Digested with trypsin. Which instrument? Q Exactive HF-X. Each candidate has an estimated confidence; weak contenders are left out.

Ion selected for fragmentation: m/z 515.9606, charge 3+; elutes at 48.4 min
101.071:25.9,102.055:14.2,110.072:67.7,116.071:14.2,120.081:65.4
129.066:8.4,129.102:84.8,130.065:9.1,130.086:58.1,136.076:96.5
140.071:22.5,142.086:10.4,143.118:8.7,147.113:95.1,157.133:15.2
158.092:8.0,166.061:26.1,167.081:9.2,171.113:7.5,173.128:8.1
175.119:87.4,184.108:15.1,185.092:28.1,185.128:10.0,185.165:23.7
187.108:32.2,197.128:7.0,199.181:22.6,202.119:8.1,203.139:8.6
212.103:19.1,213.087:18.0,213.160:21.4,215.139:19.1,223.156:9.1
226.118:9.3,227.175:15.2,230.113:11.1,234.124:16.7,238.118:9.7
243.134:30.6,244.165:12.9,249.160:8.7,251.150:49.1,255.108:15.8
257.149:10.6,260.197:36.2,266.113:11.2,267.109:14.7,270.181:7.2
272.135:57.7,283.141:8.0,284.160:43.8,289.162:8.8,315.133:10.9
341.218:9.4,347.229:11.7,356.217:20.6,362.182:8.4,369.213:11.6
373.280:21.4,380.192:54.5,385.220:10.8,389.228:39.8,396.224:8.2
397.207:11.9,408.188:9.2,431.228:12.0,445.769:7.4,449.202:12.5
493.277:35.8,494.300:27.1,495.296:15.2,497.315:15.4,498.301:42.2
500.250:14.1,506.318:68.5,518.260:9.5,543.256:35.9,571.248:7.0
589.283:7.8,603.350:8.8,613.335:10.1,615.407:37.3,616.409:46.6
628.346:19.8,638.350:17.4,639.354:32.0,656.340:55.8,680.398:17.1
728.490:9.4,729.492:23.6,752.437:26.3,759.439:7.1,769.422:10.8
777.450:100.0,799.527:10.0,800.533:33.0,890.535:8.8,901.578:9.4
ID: IHELYLPK[Carboxymethyl]FSIK
Confidence in the match: 0.75
Lower-ranked matches: -
Neutral mass: 1544.860 Da
Assignments: y6 = 777.450, imm. Y = 136.076, y1 = 147.113, y1-H2O = 129.102, imm. H = 110.072, imm. F = 120.081, y1-NH3 = 130.086, b5 = 656.340, b3 = 380.192, b2 = 251.150, y6++ = 389.228, y2 = 260.197, int. HELY = 543.256, b4 = 493.277, y4 = 494.300, a5 = 628.346, y5 = 680.398, imm. E = 102.055, int. PK[Carboxymethyl]F = 431.228, y3 = 347.229, b6 = 769.422, b6++ = 385.220, int. PK[Carboxymethyl]FS = 518.260, a2 = 223.156, y7 = 890.535, b3-H2O = 362.182, y7++ = 445.769, y6-H2O = 759.439